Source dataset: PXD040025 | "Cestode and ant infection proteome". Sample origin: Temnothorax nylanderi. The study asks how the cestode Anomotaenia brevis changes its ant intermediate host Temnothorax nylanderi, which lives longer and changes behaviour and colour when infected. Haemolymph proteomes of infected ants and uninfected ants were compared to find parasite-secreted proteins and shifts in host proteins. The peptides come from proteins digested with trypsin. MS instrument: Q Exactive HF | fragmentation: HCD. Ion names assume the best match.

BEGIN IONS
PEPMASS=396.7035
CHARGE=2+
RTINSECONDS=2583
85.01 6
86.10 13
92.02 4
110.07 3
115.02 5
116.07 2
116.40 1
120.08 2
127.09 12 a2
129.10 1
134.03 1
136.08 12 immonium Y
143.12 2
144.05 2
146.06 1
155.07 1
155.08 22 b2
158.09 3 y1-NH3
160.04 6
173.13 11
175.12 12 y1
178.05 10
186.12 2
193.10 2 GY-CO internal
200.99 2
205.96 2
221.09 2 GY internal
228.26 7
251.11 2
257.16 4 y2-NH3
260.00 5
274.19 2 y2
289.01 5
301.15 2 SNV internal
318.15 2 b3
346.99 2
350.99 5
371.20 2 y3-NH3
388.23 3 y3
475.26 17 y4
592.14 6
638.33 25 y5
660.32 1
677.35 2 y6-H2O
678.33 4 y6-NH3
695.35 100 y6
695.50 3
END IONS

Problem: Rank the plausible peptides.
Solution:
* PGYSNVR - 99%

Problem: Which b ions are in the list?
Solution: b2 and b3.

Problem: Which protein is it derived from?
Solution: Uncharacterized protein LOC112461783 (LOC112461783, A0A6J1QKH9, Temnothorax curvispinosus), residues 175 to 181 (not unique: other genes encoding it, 1).

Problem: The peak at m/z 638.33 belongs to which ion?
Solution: m/z 638.33, ion y5, the last 5 residues (YSNVR), charge 1+.

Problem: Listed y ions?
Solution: y1, y2, y3, y4, y5 and y6.